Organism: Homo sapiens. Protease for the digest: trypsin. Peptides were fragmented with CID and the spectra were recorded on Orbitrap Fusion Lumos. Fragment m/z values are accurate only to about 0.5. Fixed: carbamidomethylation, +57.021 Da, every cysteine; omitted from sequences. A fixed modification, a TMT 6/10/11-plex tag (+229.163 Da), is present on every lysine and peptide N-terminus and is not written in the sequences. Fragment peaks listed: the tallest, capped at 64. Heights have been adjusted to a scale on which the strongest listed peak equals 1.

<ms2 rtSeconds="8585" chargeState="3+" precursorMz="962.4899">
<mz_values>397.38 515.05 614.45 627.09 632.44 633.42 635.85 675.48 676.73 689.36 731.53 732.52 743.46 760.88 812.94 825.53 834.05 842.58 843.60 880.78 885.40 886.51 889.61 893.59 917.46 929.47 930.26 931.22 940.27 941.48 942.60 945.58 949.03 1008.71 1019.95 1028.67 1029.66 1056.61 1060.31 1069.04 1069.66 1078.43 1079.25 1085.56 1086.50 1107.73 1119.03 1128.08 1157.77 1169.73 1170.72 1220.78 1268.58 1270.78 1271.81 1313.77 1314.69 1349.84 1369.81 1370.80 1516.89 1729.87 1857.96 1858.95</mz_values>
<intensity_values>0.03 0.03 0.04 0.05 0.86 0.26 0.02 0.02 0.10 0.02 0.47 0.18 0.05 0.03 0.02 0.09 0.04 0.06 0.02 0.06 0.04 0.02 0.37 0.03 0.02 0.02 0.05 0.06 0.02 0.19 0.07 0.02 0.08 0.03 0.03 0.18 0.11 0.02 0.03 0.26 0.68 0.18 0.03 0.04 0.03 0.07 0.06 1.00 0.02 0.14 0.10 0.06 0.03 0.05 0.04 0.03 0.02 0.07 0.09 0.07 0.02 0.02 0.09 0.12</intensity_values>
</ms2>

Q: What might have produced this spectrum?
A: QNAAEVVDLTVDEDEPTVVPTTSAR
Probability: 99%

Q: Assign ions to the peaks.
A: 515.05 y10++; 632.44 y6; 633.42 y6 M+1; 731.53 y7; 732.52 y7 M+1; 743.46 b5; 825.53 b6-NH3; 842.58 b6; 843.60 b6 M+1; 929.47 b15++; 941.48 b7; 942.60 b7 M+1; 1028.67 y10; 1029.66 y10 M+1; 1056.61 b8; 1069.04 b18-H2O++; 1078.43 b18++; 1157.77 y11; 1169.73 b9; 1170.72 b9 M+1; 1270.78 b10; 1271.81 b10 M+1; 1369.81 b11; 1370.80 b11 M+1; 1516.89 y14; 1857.96 b15; 1858.95 b15 M+1

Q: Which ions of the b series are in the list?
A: b5, b6, b7, b8, b9, b10, b11, b15 and b18.

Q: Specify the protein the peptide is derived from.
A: E3 ubiquitin-protein ligase Arkadia (RNF111, Q6ZNA4), residues 377 to 401.

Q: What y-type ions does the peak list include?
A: y6, y7, y10, y11 and y14.

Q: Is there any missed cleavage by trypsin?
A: Zero missed sites.